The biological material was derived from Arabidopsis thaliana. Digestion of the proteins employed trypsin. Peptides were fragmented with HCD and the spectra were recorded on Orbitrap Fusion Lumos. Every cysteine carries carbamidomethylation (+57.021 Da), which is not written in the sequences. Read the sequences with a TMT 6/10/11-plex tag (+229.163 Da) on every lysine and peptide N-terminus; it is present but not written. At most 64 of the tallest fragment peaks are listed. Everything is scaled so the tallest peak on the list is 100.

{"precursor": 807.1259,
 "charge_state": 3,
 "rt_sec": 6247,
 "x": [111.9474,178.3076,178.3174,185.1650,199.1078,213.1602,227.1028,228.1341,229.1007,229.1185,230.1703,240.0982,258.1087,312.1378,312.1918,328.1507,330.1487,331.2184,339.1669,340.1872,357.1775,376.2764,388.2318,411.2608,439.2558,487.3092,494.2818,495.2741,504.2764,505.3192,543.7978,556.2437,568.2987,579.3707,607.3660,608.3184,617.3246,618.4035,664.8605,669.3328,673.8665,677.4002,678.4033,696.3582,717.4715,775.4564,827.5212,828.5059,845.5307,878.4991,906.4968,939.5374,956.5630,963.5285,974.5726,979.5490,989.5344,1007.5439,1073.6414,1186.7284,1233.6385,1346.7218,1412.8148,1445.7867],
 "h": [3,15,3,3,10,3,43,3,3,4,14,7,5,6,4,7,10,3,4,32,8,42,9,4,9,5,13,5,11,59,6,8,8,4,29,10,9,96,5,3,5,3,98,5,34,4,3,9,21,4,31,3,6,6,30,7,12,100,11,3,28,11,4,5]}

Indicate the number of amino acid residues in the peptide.
Residues: 17.

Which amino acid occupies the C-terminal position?
Residue: lysine (K).

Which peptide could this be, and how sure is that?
{"TYIAPMTPELVEQVIEK": "99%"}

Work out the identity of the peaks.
| m/z | ion |
|---|---|
| 376.2764 | y1 |
| 505.3192 | y2 |
| 618.4035 | y3 |
| 717.4715 | y4 |
| 845.5307 | y5 |
| 974.5726 | y6 |
| 1073.6414 | y7 |
| 1186.7284 | y8 |
| 1412.8148 | y10 |
| 331.2184 | b1 |
| 494.2818 | b2 |
| 607.3660 | b3 |
| 678.4033 | b4 |
| 775.4564 | b5 |
| 906.4968 | b6 |
| 1007.5439 | b7 |
| 1233.6385 | b9 |
| 1346.7218 | b10 |
| 1445.7867 | b11 |
| 487.3092 | y2-H2O |
| 827.5212 | y5-H2O |
| 828.5059 | y5-NH3 |
| 956.5630 | y6-H2O |
| 989.5344 | b7-H2O |
| 579.3707 | a3 |
| 878.4991 | a6 |
| 979.5490 | a7 |
| 185.1650 | internal-LV-CO |
| 199.1078 | internal-TP |
| 213.1602 | internal-LV |
| 227.1028 | internal-PE |
| 228.1341 | internal-QV |
| 229.1007 | internal-PM |
| 229.1185 | internal-VE |
| 240.0982 | internal-EQ-H2O |
| 258.1087 | internal-EQ |
| 312.1378 | internal-PMT-H2O |
| 328.1507 | internal-TPE |
| 330.1487 | internal-PMT |
| 339.1669 | internal-VEQ-H2O |
| 340.1872 | internal-PEL |
| 357.1775 | internal-VEQ |
| 439.2558 | internal-PELV |
| 556.2437 | internal-PMTPE |
| 568.2987 | internal-PELVE |
| 669.3328 | internal-PMTPEL |
| 696.3582 | internal-PELVEQ |
| 230.1703 | whole tag |